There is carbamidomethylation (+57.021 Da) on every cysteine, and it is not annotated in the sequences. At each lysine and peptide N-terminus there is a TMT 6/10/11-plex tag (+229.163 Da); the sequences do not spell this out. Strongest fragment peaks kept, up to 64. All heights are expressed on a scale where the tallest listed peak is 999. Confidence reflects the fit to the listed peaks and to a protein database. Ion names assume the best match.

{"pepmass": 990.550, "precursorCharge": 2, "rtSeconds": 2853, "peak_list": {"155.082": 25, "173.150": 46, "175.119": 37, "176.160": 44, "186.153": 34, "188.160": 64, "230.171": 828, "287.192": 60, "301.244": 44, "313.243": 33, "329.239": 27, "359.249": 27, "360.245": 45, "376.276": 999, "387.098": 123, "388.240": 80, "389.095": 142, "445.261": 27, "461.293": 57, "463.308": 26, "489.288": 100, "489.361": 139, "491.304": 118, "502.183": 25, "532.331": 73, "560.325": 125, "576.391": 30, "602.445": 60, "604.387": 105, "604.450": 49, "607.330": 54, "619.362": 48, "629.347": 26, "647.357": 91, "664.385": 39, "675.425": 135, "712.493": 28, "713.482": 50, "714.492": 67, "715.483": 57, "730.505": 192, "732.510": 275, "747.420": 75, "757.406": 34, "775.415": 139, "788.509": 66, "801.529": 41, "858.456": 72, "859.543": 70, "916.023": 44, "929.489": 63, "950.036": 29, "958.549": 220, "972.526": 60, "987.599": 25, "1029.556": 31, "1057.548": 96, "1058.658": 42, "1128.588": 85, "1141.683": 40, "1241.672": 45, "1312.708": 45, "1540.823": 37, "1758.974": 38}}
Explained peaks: 376.28 = y(1) | 491.30 = y(2) | 604.39 = y(3) | 675.43 = y(4) | 788.51 = y(5) | 859.54 = y(6) | 987.60 = y(7) | 287.19 = b(1) | 388.24 = b(2) | 489.29 = b(3) | 560.33 = b(4) | 647.36 = b(5) | 775.42 = b(6) | 359.25 = y(1)-NH3 | 1141.68 = y(9)-CH4SO | 629.35 = b(5)-H2O | 757.41 = b(6)-H2O | 858.46 = b(7)-CH4SO | 929.49 = b(8)-CH4SO | 1057.55 = b(9)-CH4SO | 1128.59 = b(10)-CH4SO | 1241.67 = b(11)-CH4SO | 1312.71 = b(12)-CH4SO | 1540.82 = b(14)-CH4SO | 360.25 = a(2) | 461.29 = a(3) | 532.33 = a(4) | 619.36 = a(5) | 747.42 = a(6) | 958.55 = precursor-CH4SO^2 | 230.17 = tag ion
Best match: GTTASQM[Oxidation]AQALALDK - confident
PTMs: oxidation on M7
Calculated mass: 1979.0763 Da
Bond coverage: 13 of 14
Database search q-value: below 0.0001
Observed mass: 1979.085 Da
Order not fixed by the main ion series: M7-A8

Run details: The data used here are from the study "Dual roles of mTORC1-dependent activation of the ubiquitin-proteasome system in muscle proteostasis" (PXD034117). Sample origin: Mus musculus. Sample details: material: skeletal muscle. The proteins were cleaved with trypsin. The instrument was Q Exactive HF.